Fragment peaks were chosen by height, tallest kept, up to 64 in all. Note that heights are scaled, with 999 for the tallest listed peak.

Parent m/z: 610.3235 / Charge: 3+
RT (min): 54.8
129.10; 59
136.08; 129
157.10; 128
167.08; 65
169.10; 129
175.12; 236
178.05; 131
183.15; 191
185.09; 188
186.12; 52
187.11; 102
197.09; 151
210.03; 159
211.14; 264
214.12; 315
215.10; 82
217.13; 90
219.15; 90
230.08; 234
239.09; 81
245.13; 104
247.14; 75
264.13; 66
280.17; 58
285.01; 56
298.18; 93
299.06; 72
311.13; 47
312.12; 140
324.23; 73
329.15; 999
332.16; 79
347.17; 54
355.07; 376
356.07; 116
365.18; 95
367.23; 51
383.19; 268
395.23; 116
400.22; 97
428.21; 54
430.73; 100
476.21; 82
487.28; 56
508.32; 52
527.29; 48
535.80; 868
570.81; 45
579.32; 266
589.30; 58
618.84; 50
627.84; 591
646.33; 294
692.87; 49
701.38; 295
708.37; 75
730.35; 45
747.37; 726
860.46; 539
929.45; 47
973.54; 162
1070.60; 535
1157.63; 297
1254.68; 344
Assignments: 175.12 y1 +R | 347.17 y3 +GD | 589.30 y5 +NK | 646.33 y6 +G | 747.37 y7 +T | 860.46 y8 +I | 430.73 y8(2+) | 973.54 y9 +L | 487.28 y9(2+) | 1070.60 y10 +P | 535.80 y10(2+) | 1157.63 y11 +S | 579.32 y11(2+) | 1254.68 y12 +P | 627.84 y12(2+) | 701.38 y13(2+) +F | 214.12 b2 +VN | 329.15 b3 +D | 428.21 b4 +V | 730.35 y7-NH3 | 365.18 y7-H2O(2+) | 527.29 y10-NH3(2+) | 570.81 y11-NH3(2+) | 618.84 y12-H2O(2+) | 692.87 y13-NH3(2+) | 197.09 b2-NH3 | 311.13 b3-H2O | 312.12 b3-NH3 | 186.12 a2 | 400.22 a4 | 157.10 PS-CO internal | 167.08 PS-H2O internal | 183.15 PL-CO internal | 185.09 PS internal | 187.11 DV-CO internal | 211.14 PL internal | 215.10 DV internal | 217.13 FP-CO internal | 219.15 VF-CO internal | 230.08 ND internal | 245.13 FP internal | 247.14 VF internal | 280.17 SPL-H2O internal | 298.18 SPL internal | 324.23 PLI internal | 332.16 FPS internal | 395.23 PSPL internal | 476.21 NDVF internal | 508.32 PSPLI internal
Plausible peptides:
1. VNDVFPSPLITGNKGDR (confidence 99%)
Chemical formula: C80H129N23O26
Cleavages seen: 13 of 16
Specificity: one end was not made by the enzyme

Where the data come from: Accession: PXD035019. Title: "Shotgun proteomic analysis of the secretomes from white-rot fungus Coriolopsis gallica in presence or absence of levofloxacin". This one is from Coriolopsis gallica. Digestion enzyme: trypsin. MS instrument: Q Exactive HF.